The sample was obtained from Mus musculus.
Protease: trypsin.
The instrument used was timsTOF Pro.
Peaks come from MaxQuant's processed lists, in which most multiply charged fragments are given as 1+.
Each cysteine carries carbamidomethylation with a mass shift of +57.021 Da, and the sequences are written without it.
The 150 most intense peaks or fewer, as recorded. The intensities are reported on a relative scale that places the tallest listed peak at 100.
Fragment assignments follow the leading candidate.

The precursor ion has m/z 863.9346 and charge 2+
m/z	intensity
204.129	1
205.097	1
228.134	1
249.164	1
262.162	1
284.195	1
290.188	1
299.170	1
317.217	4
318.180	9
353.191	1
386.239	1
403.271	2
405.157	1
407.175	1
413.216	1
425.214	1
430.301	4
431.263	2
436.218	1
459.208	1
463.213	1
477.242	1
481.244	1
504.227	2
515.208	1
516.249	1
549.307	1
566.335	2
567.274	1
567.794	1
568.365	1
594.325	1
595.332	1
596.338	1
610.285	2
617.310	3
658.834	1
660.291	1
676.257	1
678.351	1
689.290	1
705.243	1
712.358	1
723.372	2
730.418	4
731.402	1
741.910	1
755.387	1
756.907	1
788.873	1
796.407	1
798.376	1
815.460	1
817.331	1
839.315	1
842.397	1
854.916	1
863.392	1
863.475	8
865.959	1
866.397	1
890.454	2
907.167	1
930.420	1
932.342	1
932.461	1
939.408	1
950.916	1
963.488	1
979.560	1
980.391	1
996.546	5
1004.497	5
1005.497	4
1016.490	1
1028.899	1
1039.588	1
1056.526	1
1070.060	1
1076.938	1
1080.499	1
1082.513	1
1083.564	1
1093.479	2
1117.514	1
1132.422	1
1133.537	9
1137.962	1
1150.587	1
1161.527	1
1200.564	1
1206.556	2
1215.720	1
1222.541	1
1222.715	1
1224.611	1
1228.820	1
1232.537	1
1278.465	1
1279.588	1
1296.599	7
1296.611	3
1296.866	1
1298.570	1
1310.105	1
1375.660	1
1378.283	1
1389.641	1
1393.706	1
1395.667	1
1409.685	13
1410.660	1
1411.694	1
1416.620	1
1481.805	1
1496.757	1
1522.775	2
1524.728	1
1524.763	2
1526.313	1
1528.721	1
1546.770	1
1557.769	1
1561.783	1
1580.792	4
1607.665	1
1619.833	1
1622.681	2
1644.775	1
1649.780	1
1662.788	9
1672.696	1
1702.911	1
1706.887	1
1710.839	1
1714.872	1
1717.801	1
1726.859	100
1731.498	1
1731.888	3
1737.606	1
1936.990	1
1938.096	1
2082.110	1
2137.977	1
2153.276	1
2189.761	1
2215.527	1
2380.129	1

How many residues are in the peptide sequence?
Residues: 14.

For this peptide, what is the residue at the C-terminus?
Lysine (K)

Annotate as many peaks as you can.
205.097 -> b2 | 284.195 -> internal GIL | 290.188 -> a3 | 317.217 -> y3 | 318.180 -> b3 | 403.271 -> a4 | 430.301 -> y4 | 431.263 -> b4 | 566.335 -> a5 | 567.274 -> y9++ | 594.325 -> b5 | 723.372 -> b6 | 730.418 -> y6 | 854.916 -> p-H2O++ | 890.454 -> y7 | 1004.497 -> y8 | 1005.497 -> y8 M+1 | 1133.537 -> y9 | 1279.588 -> y10-NH3 | 1296.599 -> y10 | 1409.685 -> y11 | 1410.660 -> b11 | 1522.775 -> y12 | 1561.783 -> y13-H2O | 1726.859 -> p

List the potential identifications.
FGILYENCYHILGK [0.99]

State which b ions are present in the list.
b2, b3, b4, b5, b6 and b11.

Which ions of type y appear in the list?
y3, y4, y6, y7, y8, y9, y10, y11 and y12.

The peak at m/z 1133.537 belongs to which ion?
mz=1133.537; ion=y9; description=the last 9 residues (ENCYHILGK), charge 1+